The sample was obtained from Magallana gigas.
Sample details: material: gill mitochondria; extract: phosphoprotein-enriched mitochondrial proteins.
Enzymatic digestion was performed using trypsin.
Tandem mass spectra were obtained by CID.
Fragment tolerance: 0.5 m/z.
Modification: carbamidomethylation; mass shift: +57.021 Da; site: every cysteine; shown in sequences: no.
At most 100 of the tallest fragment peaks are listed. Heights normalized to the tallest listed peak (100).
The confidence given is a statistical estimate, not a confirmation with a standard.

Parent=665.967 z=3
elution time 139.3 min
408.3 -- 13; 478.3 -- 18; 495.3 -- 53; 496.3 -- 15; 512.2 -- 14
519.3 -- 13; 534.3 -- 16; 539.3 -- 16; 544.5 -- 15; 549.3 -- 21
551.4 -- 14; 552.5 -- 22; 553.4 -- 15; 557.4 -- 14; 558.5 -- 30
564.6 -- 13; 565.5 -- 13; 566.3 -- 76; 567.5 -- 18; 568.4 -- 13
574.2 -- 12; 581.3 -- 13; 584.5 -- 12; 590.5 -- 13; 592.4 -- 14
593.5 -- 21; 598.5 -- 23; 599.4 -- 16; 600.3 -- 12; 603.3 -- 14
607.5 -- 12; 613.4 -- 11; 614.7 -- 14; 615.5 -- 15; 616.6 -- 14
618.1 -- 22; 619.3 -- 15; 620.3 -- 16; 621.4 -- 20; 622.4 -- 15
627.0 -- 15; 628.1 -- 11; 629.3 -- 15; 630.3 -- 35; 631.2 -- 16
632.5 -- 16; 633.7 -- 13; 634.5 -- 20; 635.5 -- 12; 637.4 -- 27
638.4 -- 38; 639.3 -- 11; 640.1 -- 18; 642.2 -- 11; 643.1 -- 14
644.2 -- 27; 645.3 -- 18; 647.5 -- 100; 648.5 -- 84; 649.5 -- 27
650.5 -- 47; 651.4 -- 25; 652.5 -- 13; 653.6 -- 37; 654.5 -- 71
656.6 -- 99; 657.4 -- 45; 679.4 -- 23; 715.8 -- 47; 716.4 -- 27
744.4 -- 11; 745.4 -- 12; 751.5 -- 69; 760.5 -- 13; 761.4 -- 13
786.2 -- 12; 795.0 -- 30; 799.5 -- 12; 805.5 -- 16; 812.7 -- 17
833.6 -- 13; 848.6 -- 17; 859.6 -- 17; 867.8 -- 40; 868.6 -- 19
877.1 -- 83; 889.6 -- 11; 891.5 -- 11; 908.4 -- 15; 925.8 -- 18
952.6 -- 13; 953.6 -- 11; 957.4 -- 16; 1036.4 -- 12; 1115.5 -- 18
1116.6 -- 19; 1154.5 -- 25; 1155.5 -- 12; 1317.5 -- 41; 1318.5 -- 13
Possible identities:
- NEGPSLYFMDYLASM[Oxidation]NK, probability 0.99
Theoretical neutral mass: 1994.8754 Da | Bonds covered: 10 of 16 | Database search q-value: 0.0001 | Precursor neutral mass: 1994.879 Da | Order not fixed by the main ion series: N1-E2, P4-Y7, M15-K17
Assignments: 408.3 is y3 | 478.3 is y4-17 | 495.3 is y4 | 496.3 is y4 isotope | 549.3 is y5-17 | 566.3 is y5 | 567.5 is y5 isotope | 581.3 is b6-17 | 650.5 is b11-18(2+) | 679.4 is y6 | 715.8 is b12(2+) | 744.4 is b7-17 | 751.5 is b13(2+) | 761.4 is b7 | 795.0 is b14(2+) | 848.6 is y14(2+) | 877.1 is y15(2+) | 908.4 is b8 | 957.4 is y8 | 1154.5 is b10 | 1155.5 is b10 isotope | 1317.5 is b11 | 1318.5 is b11 isotope